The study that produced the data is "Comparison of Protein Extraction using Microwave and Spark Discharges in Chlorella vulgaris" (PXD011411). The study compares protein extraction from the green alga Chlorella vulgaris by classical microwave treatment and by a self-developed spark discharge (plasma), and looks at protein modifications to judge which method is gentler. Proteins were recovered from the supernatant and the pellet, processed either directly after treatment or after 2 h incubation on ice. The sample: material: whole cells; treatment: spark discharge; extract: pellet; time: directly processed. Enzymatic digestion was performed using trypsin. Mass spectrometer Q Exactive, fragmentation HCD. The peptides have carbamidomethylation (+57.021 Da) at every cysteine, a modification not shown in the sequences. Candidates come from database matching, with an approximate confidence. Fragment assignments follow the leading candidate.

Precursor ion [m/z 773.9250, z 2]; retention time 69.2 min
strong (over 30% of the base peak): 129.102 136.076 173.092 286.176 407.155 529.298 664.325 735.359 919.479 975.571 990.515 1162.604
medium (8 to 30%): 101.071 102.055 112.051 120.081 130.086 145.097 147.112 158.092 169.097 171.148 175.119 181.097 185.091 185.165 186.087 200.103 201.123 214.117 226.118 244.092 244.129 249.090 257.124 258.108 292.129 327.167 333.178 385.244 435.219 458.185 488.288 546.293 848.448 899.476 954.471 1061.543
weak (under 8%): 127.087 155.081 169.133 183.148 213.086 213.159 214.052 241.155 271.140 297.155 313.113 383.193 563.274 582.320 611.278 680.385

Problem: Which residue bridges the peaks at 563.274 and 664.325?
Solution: The distance between the peaks is 101.051, which fits the residue mass of threonine (T), 101.048.

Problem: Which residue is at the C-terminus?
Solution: Lysine, symbol K.

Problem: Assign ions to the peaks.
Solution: imm. Q (101.071), y1-H2O (129.102), y1-NH3 (130.086), a2 (145.097), y1 (147.112), b2-H2O (155.081), b2 (173.092), int. AAA (214.117), int. TAA-H2O (226.118), int. TAA (244.129), b3 (286.176), b4 (385.244), y4 (435.219), y5 (563.274), y6 (664.325), y7 (735.359), y8 (848.448), y9 (919.479), y10 (990.515), y12 (1162.604)

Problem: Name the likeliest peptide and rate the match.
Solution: TALVTAAAIATQNSSK (0.99)

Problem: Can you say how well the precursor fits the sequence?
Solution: The theoretical m/z is 773.9254, which gives an error of -0.5 ppm.

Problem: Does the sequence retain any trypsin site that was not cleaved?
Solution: None present.

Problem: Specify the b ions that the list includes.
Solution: b2, b3 and b4.